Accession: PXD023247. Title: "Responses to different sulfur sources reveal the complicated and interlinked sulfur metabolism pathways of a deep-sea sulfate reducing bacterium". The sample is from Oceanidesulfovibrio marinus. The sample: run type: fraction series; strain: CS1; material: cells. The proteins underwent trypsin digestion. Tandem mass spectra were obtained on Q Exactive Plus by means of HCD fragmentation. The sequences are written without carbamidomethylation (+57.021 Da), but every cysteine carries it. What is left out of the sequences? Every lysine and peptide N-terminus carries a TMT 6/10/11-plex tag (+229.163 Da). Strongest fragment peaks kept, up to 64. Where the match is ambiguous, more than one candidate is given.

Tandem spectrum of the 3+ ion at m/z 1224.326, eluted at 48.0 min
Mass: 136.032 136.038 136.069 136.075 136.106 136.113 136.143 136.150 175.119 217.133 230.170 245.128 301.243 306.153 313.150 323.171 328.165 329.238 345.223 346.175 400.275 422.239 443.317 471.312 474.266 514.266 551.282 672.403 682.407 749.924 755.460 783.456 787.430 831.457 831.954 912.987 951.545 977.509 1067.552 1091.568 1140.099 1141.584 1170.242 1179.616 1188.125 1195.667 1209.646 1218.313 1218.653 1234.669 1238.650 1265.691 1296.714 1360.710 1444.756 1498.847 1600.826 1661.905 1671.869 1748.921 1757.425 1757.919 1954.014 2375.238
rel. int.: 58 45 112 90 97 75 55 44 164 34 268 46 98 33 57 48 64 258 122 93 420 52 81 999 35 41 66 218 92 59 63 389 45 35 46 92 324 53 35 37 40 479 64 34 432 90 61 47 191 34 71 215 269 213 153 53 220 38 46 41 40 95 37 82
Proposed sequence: VAAPNTPAPFTPPQVEYYKPGAEDVVEAVR 0.99
Formula: C163[13C]8H262N38[15N]2O49 | Theoretical neutral mass: 3669.9448 Da | Explained intensity: 89% | Residues the ladder does not order: P4-N5, P7-A8, P9-F10, P12-V15, P20-E23, A28-V29
Fragment annotation: 471.312 (b3), 1141.584 (y11), 1188.125 (y19++), 400.275 (b2), 783.456 (b6), 951.545 (b8), 1296.714 (b11), 230.170 (tag ion), 329.238 (b1), 1600.826 (y27++), 672.403 (y6), 1265.691 (b19++), 1360.710 (y22++), 1218.653 (precursor-NH3+++), 175.119 (y1), 1444.756 (y24++), 345.223 (y3), 301.243 (a1), 346.175 (internal PFT), 912.987 (y14++), 682.407 (b5), 136.075 (immonium Y), 1195.667 (b10), 2375.238 (y19), 443.317 (a3), 1238.650 (y20++), 551.282 (internal PPQVE), 328.165 (internal PFT-H2O), 755.460 (a6), 749.924 (y12++), 313.150 (internal PNT), 1498.847 (y12), 977.509 (y15++), 422.239 (internal PPQV), 323.171 (internal PPQ), 1218.313 (precursor-H2O+++), 1671.869 (y29++), 831.954 (y13++ 13C), 245.128 (internal PF), 787.430 (y7), 514.266 (internal PAPFT), 1748.921 (b29++), 1661.905 (y13), 1954.014 (y15), 831.457 (y13++), 474.266 (y4), 1067.552 (y27+++), 217.133 (internal PF-CO), 1179.616 (y19-NH3++)